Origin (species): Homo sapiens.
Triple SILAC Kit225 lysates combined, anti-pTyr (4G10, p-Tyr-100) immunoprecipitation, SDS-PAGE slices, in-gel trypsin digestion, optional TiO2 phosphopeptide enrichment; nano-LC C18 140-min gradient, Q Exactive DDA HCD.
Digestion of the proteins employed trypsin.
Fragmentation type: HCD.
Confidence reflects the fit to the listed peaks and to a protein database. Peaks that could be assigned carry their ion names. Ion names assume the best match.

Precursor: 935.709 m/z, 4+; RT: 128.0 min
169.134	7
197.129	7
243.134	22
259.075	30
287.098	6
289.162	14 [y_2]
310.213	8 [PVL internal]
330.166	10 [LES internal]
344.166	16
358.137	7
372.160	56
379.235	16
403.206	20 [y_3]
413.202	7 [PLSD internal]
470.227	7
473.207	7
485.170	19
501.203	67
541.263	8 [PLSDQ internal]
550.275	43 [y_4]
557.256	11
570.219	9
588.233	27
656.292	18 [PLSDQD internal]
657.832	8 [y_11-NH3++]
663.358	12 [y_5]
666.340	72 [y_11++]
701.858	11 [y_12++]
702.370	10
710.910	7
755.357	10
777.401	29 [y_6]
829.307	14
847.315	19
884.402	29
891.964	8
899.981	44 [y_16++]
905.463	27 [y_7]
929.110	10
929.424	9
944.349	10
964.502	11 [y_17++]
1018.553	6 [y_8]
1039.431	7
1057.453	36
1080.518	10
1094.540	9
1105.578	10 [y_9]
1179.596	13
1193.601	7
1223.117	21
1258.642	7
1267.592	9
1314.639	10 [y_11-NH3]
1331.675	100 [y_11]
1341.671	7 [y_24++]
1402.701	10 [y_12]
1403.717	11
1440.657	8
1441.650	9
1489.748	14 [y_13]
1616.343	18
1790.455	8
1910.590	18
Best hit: QMLESSGDPLPLSDQDVEPVLSAPESLQNLFNNR
Est. probability: 0.90
Mods: none | Molecular formula: C160H255N43O58S | Theoretical neutral mass: 3738.8047 Da | Bond coverage: 14 of 33 | Protein's organism: Homo sapiens